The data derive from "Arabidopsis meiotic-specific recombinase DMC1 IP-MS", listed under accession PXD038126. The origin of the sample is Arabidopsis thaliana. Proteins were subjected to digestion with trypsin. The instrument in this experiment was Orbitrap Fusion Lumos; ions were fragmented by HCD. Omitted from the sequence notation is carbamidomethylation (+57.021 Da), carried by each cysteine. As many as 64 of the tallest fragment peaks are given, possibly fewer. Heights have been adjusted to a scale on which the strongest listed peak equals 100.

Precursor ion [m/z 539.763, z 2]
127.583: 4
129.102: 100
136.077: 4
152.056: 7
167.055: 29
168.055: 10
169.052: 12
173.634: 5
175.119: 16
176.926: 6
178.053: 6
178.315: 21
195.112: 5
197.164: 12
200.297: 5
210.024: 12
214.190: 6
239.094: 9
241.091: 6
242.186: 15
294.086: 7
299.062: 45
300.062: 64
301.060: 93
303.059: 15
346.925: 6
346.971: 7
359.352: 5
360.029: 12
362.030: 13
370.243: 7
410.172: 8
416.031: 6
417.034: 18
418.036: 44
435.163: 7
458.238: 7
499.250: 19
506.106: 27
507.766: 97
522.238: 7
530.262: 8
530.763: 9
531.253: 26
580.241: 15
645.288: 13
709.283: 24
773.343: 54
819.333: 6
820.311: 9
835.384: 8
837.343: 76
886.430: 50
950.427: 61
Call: KLQEEM(+15.99)ER (99%)
PTMs: oxidation on M6; Formula: C43H75N13O17S; Matched intensity: 42%; Cleavages seen: 5 of 7; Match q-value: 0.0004; Order not shown by the fragments: E5-E7
Matched peaks: 175.119 (y1), 214.190 (a2), 242.186 (b2), 370.243 (b3), 410.172 (y6-18(2+)), 507.766 (parent-64(2+)), 530.763 (parent-18(2+)), 531.253 (parent-17(2+)), 580.241 (y4), 645.288 (y5-64), 709.283 (y5), 773.343 (y6-64), 819.333 (y6-18), 820.311 (y6-17), 837.343 (y6), 886.430 (y7-64), 950.427 (y7)